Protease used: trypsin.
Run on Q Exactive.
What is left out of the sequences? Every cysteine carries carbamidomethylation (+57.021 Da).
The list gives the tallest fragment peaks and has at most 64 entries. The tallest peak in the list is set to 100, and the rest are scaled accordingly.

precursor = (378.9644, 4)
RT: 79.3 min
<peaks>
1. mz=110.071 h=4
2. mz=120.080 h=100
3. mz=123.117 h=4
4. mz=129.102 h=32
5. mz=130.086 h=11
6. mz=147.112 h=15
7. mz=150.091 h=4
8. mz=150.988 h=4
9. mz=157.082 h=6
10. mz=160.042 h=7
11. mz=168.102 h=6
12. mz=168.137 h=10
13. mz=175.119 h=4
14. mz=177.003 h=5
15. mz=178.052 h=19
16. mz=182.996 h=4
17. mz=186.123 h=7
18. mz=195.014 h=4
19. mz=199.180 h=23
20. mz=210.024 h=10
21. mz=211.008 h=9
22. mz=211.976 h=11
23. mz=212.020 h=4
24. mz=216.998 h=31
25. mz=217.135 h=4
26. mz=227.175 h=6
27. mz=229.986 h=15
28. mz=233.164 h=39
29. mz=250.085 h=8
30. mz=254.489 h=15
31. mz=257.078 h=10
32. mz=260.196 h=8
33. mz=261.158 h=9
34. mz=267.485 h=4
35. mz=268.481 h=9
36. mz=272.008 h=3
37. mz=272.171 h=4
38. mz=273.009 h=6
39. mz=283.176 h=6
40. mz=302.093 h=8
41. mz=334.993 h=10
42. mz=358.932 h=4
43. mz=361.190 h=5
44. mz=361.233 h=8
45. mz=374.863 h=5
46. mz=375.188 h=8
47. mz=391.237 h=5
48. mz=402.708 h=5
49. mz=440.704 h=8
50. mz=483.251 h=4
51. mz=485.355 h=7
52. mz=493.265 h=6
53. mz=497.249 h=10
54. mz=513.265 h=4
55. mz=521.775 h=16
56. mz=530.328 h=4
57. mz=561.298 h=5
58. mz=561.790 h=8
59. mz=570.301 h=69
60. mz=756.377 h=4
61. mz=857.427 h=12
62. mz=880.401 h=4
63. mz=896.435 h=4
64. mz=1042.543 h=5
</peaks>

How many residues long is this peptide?
A total of 13 residues.

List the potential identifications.
ILFPGKTNNHMLK
Confidence: confident, 99%

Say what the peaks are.
110.071 immonium H, 120.080 immonium F, 129.102 y1-H2O, 130.086 y1-NH3, 147.112 y1, 186.123 int. GK, 199.180 a2, 227.175 b2, 233.164 int. LF-CO, 260.196 y2, 261.158 int. LF, 283.176 int. PGK, 391.237 y3, 493.265 y8++, 513.265 y9-NH3++, 521.775 y9++, 561.298 y10-H2O++, 561.790 y10-NH3++, 570.301 y10++, 756.377 y6, 857.427 y7, 1042.543 y9

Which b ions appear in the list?
b2.

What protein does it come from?
Serine/threonine-protein kinase PRP4 homolog (PRP4K, Q13523, Homo sapiens), residues 887 to 899 (shared; other genes: 3).

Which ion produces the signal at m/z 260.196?
Assignment for m/z 260.196: y2, i.e. the last 2 residues (LK), charge 1+.